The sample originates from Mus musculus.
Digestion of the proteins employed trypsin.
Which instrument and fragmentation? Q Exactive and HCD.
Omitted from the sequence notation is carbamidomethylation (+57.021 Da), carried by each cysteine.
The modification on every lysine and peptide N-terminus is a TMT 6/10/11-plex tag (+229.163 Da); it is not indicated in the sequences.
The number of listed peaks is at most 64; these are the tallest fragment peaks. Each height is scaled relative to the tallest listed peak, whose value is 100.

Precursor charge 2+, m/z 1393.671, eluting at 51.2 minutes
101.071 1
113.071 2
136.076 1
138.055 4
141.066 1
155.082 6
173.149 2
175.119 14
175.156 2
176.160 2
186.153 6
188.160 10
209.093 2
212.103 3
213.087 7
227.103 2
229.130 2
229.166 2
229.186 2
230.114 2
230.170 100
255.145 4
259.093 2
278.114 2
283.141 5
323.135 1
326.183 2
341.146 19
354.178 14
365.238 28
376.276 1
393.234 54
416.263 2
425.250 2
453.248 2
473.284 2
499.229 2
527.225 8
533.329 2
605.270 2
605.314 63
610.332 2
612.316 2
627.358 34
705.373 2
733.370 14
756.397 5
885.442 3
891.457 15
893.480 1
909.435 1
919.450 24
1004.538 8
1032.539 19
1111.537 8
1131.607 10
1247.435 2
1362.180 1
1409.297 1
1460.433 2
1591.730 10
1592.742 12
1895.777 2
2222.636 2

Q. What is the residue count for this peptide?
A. 24 residues.

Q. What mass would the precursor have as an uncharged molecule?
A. Mass (neutral) 2785.327 Da, computed as (m/z − 1.00728) × 2.

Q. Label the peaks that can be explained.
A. y1+ at 175.119, y4+ at 416.263, y5+ at 473.284, y7+ at 627.358, y8+ at 756.397, y9+ at 885.442, y11+ at 1111.537, b1+ at 393.234, b3+ at 605.314, b4+ at 733.370, b5+ at 919.450, b6+ at 1032.539, b7+ at 1131.607, y7-NH3+ at 610.332, y17-CH4SO+ at 1591.730, a1+ at 365.238, a4+ at 705.373, a5+ at 891.457, a6+ at 1004.538, internal-PG at 155.082, internal-EP-H2O at 209.093, internal-PGG at 212.103, internal-PD at 213.087, internal-EP at 227.103, internal-EE at 259.093, internal-PGGA at 283.141, internal-PDQ at 341.146, internal-PGGAA at 354.178, internal-PGGAAV at 453.248, internal-PDQW at 527.225, imm. Q at 101.071, imm. Y at 136.076, whole tag at 230.170, y17-CH4SO+ isotope at 1592.742

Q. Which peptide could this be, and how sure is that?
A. YPDQWIVPGGGM[Oxidation]EPEEEPGGAAVR - 99%

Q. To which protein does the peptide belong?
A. Diphosphoinositol polyphosphate phosphohydrolase 2 (Nudt4, Q8R2U6), residues 41 to 64.

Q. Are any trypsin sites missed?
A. Count: 0.